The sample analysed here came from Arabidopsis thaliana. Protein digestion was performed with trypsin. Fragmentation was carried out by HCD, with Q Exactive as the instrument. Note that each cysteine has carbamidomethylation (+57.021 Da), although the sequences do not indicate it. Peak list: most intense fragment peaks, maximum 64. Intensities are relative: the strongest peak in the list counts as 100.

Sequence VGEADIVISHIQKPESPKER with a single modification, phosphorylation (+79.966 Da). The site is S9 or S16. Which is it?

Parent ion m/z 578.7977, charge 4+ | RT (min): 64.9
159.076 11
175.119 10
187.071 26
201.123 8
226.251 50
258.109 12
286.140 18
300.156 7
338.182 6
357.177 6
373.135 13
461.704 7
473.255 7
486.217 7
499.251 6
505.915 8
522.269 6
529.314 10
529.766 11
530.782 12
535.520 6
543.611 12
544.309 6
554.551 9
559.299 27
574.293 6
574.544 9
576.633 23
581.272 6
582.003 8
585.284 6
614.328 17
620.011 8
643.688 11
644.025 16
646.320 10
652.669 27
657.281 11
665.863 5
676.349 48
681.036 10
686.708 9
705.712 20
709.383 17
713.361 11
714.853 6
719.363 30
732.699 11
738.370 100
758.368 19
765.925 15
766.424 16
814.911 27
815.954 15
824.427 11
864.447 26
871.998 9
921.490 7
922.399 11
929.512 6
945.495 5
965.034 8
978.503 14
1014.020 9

Result: site S16, VGEADIVISHIQKPES(ph)PKER. S16 fits y7^2 at 461.704, y10^2 at 646.320 and y7 at 922.399; the alternative, S9, fails to.

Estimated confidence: almost certain
Peak assignments:
159.08: int. GE-CO
175.12: y1
187.07: int. GE
201.12: int. IS
258.11: int. GEA
286.14: b3
300.16: int. ADI
338.18: int. ISH
357.18: b4
373.14: int. GEAD
461.70: y7^2
505.92: y12^3
529.31: y4
543.61: y13^3
574.29: parent-H2O^4
574.54: parent-NH3^4
576.63: y14^3
581.27: y9-NH3^2
585.28: b6
614.33: y15^3
646.32: y10^2
652.67: y16^3
665.86: y11-H3PO4^2
676.35: y17^3
709.38: y12-H3PO4^2
713.36: b19^3
714.85: y11^2
719.36: y18^3
738.37: y19^3
758.37: y12^2
765.93: y13-H3PO4^2
766.42: y13-H3PO4^2+i
814.91: y13^2
824.43: y7-H3PO4
864.45: y14^2
872.00: y15-H3PO4^2
922.40: y7
929.51: y16-H3PO4^2
965.03: y17-H3PO4^2
978.50: y16^2
1014.02: y17^2